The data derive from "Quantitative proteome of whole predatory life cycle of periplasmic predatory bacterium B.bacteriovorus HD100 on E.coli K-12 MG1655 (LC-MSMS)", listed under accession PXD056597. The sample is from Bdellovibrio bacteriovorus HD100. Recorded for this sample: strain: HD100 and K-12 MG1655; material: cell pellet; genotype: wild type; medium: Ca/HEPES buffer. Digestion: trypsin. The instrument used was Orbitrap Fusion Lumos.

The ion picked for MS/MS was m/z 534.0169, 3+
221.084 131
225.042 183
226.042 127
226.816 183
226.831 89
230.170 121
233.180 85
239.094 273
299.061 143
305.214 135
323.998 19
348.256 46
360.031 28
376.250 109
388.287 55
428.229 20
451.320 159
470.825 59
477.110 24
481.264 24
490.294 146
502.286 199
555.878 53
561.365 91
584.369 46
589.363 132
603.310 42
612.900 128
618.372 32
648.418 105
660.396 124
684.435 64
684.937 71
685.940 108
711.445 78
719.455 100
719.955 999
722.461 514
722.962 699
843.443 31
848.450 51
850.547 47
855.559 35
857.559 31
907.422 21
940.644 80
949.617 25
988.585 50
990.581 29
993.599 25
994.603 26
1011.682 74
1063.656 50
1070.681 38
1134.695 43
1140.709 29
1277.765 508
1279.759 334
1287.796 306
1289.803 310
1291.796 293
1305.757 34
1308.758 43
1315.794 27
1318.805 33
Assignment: [+304.2071]-ANVAGK[+304.2071]K[+304.2071] - 0.90
PTMs: a TMTpro tag on the N-terminus, a TMTpro tag on K6 and a TMTpro tag on K7 | Calculated monoisotopic mass: 1599.0290 Da | Bonds covered: 5 of 6 | Taxon: Bdellovibrio bacteriovorus | Residues whose order the peaks leave open: G5-K6
Annotated peaks: 451.320 (y1), 940.644 (y3), 470.825 (y3^2), 1011.682 (y4), 555.878 (y5^2), 612.900 (y6^2), 376.250 (b1), 490.294 (b2), 589.363 (b3), 660.396 (b4), 348.256 (a1), 561.365 (a3), 305.214 (tag ion)